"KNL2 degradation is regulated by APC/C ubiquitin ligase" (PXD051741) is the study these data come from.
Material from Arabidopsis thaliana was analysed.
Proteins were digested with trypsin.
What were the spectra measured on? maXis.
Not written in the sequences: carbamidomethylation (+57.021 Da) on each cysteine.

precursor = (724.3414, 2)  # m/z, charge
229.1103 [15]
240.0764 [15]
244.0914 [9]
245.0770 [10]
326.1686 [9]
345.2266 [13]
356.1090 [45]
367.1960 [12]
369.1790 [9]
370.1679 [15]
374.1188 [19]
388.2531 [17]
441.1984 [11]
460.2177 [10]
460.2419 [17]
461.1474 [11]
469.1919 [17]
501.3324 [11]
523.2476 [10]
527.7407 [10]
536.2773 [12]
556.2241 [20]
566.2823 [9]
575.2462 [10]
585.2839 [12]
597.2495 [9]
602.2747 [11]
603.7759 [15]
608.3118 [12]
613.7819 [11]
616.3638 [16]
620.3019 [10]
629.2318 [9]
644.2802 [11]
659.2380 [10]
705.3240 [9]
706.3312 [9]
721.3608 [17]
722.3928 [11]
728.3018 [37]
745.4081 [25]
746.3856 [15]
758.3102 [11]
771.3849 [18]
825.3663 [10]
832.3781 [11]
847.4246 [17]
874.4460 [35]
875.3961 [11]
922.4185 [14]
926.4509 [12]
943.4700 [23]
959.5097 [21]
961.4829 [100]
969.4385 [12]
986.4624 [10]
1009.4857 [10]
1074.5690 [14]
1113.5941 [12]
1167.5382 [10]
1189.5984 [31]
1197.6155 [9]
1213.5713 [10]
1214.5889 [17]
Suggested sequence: EEDLSEEDLQLK
Estimated probability: 0.99
PTMs: none | Molecular formula: C60H98N14O27 | Calculated mass: 1446.6726 Da | Bond coverage: 8 of 11 | Neutral mass: 1446.668 Da | Order not fixed by the main ion series: Q10-K12
Identified fragments:
356.11,b3-18
374.12,b3
388.25,y3
461.15,int(SEED)
469.19,b4-18
501.33,y4
556.22,b5-18
616.36,y5
745.41,y6
874.45,y7
943.47,y8-18
961.48,y8
1074.57,y9
1189.60,y10